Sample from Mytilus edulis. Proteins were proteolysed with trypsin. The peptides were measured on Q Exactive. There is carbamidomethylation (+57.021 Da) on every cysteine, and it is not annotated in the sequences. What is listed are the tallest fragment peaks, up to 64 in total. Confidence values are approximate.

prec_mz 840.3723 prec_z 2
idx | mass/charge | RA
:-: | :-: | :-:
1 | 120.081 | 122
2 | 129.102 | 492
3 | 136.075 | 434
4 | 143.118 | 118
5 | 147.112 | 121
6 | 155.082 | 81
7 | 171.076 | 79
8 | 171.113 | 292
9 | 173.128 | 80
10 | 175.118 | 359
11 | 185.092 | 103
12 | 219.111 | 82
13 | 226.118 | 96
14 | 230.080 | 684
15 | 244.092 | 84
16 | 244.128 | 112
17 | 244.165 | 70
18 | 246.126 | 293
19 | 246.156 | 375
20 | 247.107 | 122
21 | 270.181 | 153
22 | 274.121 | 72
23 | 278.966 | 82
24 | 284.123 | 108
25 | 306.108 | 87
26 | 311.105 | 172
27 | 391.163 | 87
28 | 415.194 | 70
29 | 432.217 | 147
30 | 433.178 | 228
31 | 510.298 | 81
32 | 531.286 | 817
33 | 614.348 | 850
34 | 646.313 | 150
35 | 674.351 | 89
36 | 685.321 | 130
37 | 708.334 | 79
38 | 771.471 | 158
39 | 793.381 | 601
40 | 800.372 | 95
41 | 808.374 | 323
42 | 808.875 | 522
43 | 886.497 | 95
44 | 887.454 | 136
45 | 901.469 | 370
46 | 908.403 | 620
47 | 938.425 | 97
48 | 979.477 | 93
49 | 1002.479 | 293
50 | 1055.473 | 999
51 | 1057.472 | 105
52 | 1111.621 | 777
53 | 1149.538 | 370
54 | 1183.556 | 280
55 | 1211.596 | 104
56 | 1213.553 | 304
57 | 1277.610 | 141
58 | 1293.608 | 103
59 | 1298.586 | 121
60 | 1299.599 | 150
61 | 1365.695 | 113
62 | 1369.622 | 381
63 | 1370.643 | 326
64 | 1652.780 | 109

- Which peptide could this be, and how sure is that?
  YM(+15.99)ADKFDFDVGEAR
Confidence in the match: high, 99%

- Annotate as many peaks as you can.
  120.081 F immonium, 136.075 Y immonium, 175.118 y(1), 246.156 y(2), 247.107 b(2)-64, 311.105 b(2), 415.194 y(4)-17, 432.217 y(4), 531.286 y(5), 646.313 y(6), 685.321 y(12)^2, 708.334 b(6)-64, 793.381 y(7), 808.374 parent-64^2, 808.875 parent-64^2 isotope, 908.403 y(8), 1055.473 y(9), 1183.556 y(10), 1298.586 y(11), 1299.599 y(11) isotope, 1369.622 y(12)

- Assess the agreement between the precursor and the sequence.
  The theoretical value, m/z 840.3721, yields a relative error of +0.2 ppm.

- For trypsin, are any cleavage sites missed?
  Cleavage was missed after K5, for a total of 1.

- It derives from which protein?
  EEF2 (MEDL_37156, A0A8S3SSX2), residues 333 to 346.

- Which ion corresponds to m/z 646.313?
  m/z 646.313 corresponds to y(6), i.e. the last 6 residues (DVGEAR), charge 1+.